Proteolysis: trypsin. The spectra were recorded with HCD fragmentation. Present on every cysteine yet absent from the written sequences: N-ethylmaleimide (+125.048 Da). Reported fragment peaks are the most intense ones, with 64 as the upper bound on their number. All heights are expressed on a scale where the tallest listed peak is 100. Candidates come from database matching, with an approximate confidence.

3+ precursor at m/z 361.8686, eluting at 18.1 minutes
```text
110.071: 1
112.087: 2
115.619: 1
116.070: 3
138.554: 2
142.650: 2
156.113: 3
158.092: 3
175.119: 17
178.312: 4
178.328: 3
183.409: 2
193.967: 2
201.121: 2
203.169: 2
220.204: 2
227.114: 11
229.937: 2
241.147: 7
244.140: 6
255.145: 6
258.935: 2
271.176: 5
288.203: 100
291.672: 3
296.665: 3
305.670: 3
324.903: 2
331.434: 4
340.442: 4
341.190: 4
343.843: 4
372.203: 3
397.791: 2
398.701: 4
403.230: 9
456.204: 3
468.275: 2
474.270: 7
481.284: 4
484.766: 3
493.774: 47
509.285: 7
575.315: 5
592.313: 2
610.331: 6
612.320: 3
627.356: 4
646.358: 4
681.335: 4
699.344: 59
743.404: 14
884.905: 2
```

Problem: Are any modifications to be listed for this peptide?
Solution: No reportable modification.

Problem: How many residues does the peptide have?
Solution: The peptide has 10 residues.

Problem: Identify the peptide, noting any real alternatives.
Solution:
- PSRPATADIR (prob. 99%)

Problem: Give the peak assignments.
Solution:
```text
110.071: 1 ?
112.087: 2 imm(R-NH3)
115.619: 1 ?
116.070: 3 ?
138.554: 2 ?
142.650: 2 ?
156.113: 3 ?
158.092: 3 y1-NH3
175.119: 17 y1
178.312: 4 ?
178.328: 3 ?
183.409: 2 ?
193.967: 2 ?
201.121: 2 ?
203.169: 2 ?
220.204: 2 ?
227.114: 11 ?
229.937: 2 ?
241.147: 7 ?
244.140: 6 internal-SR
255.145: 6 b5++
258.935: 2 ?
271.176: 5 y2-NH3
288.203: 100 y2
291.672: 3 ?
296.665: 3 b6-H2O++
305.670: 3 b6++
324.903: 2 ?
331.434: 4 ?
340.442: 4 ?
341.190: 4 b3
343.843: 4 ?
372.203: 3 y7++
397.791: 2 ?
398.701: 4 b8++
403.230: 9 y3
456.204: 3 ?
468.275: 2 ?
474.270: 7 y4
481.284: 4 a5
484.766: 3 y9-H2O++
493.774: 47 y9++
509.285: 7 b5
575.315: 5 y5
592.313: 2 b6-H2O
610.331: 6 b6
612.320: 3 ?
627.356: 4 ?
646.358: 4 y6
681.335: 4 ?
699.344: 59 ?
743.404: 14 y7
884.905: 2 ?
```